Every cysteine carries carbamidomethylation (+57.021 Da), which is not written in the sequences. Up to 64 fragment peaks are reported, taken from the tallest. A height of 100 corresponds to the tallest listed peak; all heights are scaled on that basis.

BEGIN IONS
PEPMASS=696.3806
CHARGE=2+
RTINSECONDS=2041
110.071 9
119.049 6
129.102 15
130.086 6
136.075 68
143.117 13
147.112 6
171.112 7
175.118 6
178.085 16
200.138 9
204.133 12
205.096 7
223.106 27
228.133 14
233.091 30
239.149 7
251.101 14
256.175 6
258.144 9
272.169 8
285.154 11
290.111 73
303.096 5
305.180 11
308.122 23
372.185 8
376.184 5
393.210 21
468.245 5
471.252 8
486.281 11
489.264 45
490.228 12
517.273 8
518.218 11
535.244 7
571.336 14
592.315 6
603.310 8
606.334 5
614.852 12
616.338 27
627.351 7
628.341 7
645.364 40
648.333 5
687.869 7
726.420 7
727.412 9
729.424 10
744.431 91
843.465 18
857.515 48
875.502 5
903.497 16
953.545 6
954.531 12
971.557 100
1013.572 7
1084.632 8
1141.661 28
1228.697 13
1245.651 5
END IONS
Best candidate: YSGLNIVRPSTGK - very strong, 99%
Calculated monoisotopic mass: 1390.7569 Da
Share of listed intensity explained: 82%
Backbone bonds with an ion: 11 of 12
Organism: Homo sapiens
Precursor neutral mass: 1390.747 Da
Order taken from the database: P9-S10
Assignments:
| m/z | ion |
|---|---|
| 129.102 | y1-H2O |
| 130.086 | y1-NH3 |
| 136.075 | immonium Y |
| 143.117 | int(GL-CO) |
| 147.112 | y1 |
| 171.112 | int(GL) |
| 200.138 | int(LN-CO) |
| 204.133 | y2 |
| 223.106 | a2 |
| 228.133 | int(LN) |
| 233.091 | b2-H2O |
| 251.101 | b2 |
| 256.175 | int(VR) |
| 258.144 | int(SGL) |
| 285.154 | int(GLN) |
| 290.111 | b3-H2O |
| 305.180 | y3 |
| 308.122 | b3 |
| 372.185 | int(SGLN) |
| 471.252 | y5-H2O |
| 486.281 | y9++ |
| 489.264 | y5 |
| 518.218 | b5-NH3 |
| 535.244 | b5 |
| 571.336 | y11++ |
| 606.334 | y12-NH3++ |
| 614.852 | y12++ |
| 627.351 | y6-H2O |
| 628.341 | y6-NH3 |
| 645.364 | y6 |
| 648.333 | b6 |
| 687.869 | prec-NH3++ |
| 726.420 | y7-H2O |
| 727.412 | y7-NH3 |
| 744.431 | y7 |
| 857.515 | y8 |
| 875.502 | a8 |
| 903.497 | b8 |
| 953.545 | y9-H2O |
| 954.531 | y9-NH3 |
| 971.557 | y9 |
| 1084.632 | y10 |
| 1141.661 | y11 |
| 1228.697 | y12 |
| 1245.651 | b12 |

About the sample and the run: Biological source: Homo sapiens. Peptide fragmentation: HCD.